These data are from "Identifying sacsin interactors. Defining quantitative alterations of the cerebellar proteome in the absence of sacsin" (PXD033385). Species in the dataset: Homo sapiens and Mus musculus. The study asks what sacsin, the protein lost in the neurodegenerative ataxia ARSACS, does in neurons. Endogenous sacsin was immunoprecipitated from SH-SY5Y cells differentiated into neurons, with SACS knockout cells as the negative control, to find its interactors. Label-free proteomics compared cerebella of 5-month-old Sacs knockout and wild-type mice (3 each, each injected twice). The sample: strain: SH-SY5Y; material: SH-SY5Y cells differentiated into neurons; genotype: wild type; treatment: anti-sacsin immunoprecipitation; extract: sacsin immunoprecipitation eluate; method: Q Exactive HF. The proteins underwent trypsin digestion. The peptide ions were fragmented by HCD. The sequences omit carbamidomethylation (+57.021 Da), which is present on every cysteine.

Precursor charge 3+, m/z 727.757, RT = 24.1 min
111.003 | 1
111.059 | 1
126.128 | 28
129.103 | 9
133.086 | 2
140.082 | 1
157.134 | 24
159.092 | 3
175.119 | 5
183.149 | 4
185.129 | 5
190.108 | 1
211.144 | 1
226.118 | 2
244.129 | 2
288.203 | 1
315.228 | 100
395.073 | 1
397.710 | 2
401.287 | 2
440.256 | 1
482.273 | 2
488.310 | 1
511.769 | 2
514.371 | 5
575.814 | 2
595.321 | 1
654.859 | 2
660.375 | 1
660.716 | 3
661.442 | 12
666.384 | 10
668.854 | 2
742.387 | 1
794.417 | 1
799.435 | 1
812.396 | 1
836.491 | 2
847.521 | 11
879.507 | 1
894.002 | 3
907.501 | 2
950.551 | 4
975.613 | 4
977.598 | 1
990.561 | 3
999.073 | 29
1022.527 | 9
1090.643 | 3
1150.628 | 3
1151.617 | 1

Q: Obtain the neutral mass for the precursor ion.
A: The calculation (m/z − 1.00728) × 3 returns 2180.249 Da.

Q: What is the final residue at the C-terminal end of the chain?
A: Arginine (R).

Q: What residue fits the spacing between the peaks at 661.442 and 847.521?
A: That is a gap of 186.079, so it matches tryptophan (W) (residue mass 186.079).

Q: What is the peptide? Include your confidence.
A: ALPIDRPNTLDKWFLILR
Confidence: 99%

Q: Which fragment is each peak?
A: a2 (157.134), imm(W) (159.092), y1 (175.119), b2 (185.129), y2 (288.203), y3 (401.287), int. PIDR (482.273), y7^2 (488.310), y4 (514.371), b11-NH3^2 (595.321), y5 (661.442), y16^3 (666.384), y13^2 (836.491), y6 (847.521), y14^2 (894.002), y15^2 (950.551), y7 (975.613), y16-NH3^2 (990.561), y16^2 (999.073), y8 (1090.643)